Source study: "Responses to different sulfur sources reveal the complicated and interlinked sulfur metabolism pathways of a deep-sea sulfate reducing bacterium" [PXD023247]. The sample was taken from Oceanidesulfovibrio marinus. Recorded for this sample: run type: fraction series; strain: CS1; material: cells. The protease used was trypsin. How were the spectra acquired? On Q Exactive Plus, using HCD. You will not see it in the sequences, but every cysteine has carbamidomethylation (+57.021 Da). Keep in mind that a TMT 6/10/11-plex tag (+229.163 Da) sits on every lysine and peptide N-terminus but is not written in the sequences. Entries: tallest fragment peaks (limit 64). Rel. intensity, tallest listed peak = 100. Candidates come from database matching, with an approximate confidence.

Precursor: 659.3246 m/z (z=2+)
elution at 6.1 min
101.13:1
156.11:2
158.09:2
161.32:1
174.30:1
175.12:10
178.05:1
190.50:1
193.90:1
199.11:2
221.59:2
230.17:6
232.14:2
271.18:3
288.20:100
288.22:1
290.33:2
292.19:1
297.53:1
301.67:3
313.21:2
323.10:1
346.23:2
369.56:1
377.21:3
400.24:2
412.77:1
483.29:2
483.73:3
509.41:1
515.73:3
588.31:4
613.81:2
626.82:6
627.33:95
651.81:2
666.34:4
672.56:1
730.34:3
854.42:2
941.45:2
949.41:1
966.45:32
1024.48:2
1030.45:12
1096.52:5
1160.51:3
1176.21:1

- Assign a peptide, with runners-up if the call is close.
  M[+15.9949]SHEGAGDIR
Conf.: very high

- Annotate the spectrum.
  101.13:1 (unknown)
156.11:2 (unknown)
158.09:2 (y1-17)
161.32:1 (unknown)
174.30:1 (unknown)
175.12:10 (y1)
178.05:1 (unknown)
190.50:1 (unknown)
193.90:1 (unknown)
199.11:2 (unknown)
221.59:2 (unknown)
230.17:6 (intact tag)
232.14:2 (unknown)
271.18:3 (y2-17)
288.20:100 (y2)
288.22:1 (unknown)
290.33:2 (unknown)
292.19:1 (unknown)
297.53:1 (unknown)
301.67:3 (unknown)
313.21:2 (unknown)
323.10:1 (unknown)
346.23:2 (unknown)
369.56:1 (unknown)
377.21:3 (b1)
400.24:2 (b2-64)
412.77:1 (unknown)
483.29:2 (unknown)
483.73:3 (unknown)
509.41:1 (unknown)
515.73:3 (b8(2+))
588.31:4 (y6)
613.81:2 (unknown)
626.82:6 (unknown)
627.33:95 (precursor-64(2+))
651.81:2 (unknown)
666.34:4 (b4-64)
672.56:1 (unknown)
730.34:3 (b4)
854.42:2 (unknown)
941.45:2 (y9)
949.41:1 (unknown)
966.45:32 (b8-64)
1024.48:2 (unknown)
1030.45:12 (b8)
1096.52:5 (unknown)
1160.51:3 (unknown)
1176.21:1 (unknown)